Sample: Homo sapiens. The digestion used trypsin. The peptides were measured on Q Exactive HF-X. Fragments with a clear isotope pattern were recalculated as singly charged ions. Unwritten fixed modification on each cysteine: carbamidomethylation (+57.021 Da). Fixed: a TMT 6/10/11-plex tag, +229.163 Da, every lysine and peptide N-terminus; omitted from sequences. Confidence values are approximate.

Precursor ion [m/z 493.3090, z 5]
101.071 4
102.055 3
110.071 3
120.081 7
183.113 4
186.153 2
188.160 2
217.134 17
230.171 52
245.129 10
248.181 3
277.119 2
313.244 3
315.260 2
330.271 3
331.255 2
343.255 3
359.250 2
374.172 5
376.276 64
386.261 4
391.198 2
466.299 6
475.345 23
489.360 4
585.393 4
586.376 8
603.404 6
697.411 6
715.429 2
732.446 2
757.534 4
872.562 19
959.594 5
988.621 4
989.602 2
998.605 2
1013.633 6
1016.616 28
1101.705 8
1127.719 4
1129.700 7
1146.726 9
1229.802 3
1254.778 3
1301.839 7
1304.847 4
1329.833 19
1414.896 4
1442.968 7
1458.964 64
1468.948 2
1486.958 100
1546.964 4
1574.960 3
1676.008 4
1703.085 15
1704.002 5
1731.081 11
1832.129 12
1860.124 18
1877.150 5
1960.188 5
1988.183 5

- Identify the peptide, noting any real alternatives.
  LGKDSGLKPFEQVK
Confidence: very high

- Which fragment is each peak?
  b8 (1486.96), a8 (1458.96), y1 (376.28), cleaved tag (230.17), b6 (1016.62), y2 (475.35), b4 (872.56), b11 (1860.12), internal PF-CO (217.13), a10 (1703.09), a11 (1832.13), b10 (1731.08), internal PF (245.13), a7 (1101.71), y3-NH3 (586.38), b7 (1129.70), immonium F (120.08), y3 (603.40), b12 (1988.18), internal PFE (374.17), b5 (959.59), a12 (1960.19), immonium Q (101.07), a6 (988.62), y3-H2O (585.39), b3 (757.53), b1 (343.26), immonium E (102.06), internal FE (277.12), y4 (732.45), b8-H2O (1468.95), b6-H2O (998.61), a1 (315.26), y1-NH3 (359.25)

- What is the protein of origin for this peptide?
  Long-chain-fatty-acid--CoA ligase 1 (ACSL1, P33121), residues 641 to 654.

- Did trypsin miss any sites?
  Yes, 1; the enzyme did not cut after K3.

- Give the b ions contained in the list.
  b1, b3, b4, b5, b6, b7, b8, b10, b11 and b12.

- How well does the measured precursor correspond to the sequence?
  Calculated m/z: 493.3089; error: +0.3 ppm.